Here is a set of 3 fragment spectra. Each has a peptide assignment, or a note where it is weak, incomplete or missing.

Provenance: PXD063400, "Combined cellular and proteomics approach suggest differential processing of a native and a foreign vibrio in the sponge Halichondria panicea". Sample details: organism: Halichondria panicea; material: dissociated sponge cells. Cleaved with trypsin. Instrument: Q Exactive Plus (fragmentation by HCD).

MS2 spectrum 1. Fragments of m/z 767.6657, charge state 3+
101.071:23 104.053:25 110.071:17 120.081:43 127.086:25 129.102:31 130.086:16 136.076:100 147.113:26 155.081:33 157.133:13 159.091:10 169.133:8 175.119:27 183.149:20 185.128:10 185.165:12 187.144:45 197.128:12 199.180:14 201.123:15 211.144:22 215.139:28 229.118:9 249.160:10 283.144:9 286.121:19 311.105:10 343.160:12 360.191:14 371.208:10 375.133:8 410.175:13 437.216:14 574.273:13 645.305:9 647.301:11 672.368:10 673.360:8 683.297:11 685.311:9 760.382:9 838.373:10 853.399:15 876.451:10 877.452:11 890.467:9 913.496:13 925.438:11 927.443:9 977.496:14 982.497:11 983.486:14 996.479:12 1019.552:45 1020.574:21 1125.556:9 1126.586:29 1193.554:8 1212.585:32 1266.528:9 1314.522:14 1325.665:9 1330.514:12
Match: GPMLMQDVVYM[+15.9949]DEMAHFDR (35%) / GPMLM[+15.9949]QDVVYMDEMAHFDR (30%) / GPMLMQDVVYMDEM[+15.9949]AHFDR (20%) / none of these (15%)
The peaks do not settle the modification site.
Neutral mass: 2299.975 Da
Interpreted peaks for the leading candidate:
  175.12 y1
  437.22 y3
  574.27 y4
  645.31 y5
  1330.51 y10
  155.08 b2
  286.12 b3
  127.09 a2
  343.16 int. QDV
  375.13 int. MQD
  410.18 int. VYM[+15.9949]
  101.07 Imm-Q
  104.05 Imm-M
  110.07 Imm-H
  120.08 Imm-F
  136.08 Imm-Y

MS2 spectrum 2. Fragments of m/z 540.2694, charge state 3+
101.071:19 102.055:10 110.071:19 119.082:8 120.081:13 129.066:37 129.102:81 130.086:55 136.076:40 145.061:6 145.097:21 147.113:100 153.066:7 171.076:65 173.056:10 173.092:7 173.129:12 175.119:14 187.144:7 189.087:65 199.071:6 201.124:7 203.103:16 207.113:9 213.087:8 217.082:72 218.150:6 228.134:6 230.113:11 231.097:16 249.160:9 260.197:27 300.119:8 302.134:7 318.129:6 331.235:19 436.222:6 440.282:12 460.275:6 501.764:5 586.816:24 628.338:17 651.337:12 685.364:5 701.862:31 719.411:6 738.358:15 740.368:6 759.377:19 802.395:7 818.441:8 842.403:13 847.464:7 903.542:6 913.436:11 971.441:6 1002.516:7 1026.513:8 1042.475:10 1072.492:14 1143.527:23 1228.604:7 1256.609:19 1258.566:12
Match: TSEDVAAEAPTTEAVK (30%) / none of these (70%)
Neutral mass: 1617.786 Da
Interpreted peaks:
  147.11 y1
  651.34 y13^2+
  759.38 y15^2+
  189.09 b2
  318.13 b3
  971.44 b10
  1072.49 b11
  129.10 y1-H2O
  130.09 y1-NH3
  171.08 b2-H2O
  300.12 b3-H2O
  102.06 Imm-E

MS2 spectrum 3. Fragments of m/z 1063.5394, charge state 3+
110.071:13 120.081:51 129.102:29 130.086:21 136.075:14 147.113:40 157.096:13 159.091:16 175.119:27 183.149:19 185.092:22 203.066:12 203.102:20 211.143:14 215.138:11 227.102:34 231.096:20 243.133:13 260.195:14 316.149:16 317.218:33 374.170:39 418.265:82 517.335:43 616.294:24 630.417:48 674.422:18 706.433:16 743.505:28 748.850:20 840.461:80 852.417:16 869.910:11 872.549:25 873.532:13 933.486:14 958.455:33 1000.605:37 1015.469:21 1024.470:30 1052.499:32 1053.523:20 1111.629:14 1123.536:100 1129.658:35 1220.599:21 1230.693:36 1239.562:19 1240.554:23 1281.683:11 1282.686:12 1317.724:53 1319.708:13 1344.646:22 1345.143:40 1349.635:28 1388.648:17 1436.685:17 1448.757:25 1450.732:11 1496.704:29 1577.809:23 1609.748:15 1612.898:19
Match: KQFAPIHAEAPEFMEM[+15.9949]SVEQEILVTGIK (45%) / KQFAPIHAEAPEFM[+15.9949]EMSVEQEILVTGIK (40%)
The peaks do not settle the modification site.
Neutral mass: 3187.596 Da
Interpreted peaks for the leading candidate:
  147.11 y1
  260.20 y2
  317.22 y3
  418.27 y4
  517.34 y5
  630.42 y6
  743.51 y7
  872.55 y8
  1000.61 y9
  1129.66 y10
  1436.69 b25^2+
  129.10 y1-H2O
  130.09 y1-NH3
  1111.63 y10-H2O
  120.08 b2-H2O^2+
  1448.76 b13-H2O
  316.15 int. SVE
  374.17 int. PEF
  110.07 Imm-H